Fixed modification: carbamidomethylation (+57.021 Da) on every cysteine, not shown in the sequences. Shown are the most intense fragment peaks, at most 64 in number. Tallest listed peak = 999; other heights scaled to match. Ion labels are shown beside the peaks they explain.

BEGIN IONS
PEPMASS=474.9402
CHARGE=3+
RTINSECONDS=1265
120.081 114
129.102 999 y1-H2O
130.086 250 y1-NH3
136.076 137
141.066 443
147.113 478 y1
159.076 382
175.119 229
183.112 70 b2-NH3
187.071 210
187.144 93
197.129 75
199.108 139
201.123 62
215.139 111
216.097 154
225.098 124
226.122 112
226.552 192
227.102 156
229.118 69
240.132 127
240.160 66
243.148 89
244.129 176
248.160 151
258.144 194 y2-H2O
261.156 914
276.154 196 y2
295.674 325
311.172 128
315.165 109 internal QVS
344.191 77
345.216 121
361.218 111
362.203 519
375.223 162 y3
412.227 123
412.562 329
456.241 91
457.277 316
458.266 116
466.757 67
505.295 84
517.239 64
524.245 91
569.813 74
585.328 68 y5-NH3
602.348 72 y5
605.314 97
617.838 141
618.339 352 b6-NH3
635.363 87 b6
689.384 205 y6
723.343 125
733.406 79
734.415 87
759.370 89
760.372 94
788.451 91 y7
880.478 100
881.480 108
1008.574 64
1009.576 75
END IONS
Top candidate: AKHGIQVSQVVEK, near certain
Monoisotopic mass: 1421.7991 Da
Organism: Fervidobacterium pennivorans
Measured neutral mass: 1421.799 Da
Order taken from the database: A1-Q6, Q9-V10
Another precursor seems to contribute: ADPEKFKTEVEK/3 at m/z 474.25, with b2 187.071, y5 605.314, y6 733.406, y7 880.478, y8 1008.574

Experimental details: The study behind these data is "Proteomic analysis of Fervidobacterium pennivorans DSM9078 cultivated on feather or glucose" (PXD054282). This one is from Fervidobacterium pennivorans DSM 9078. The sample: strain: DSM 9078; genome: CP003260. Peptides were produced with trypsin as the protease. What were the spectra measured on? Orbitrap Exploris 480.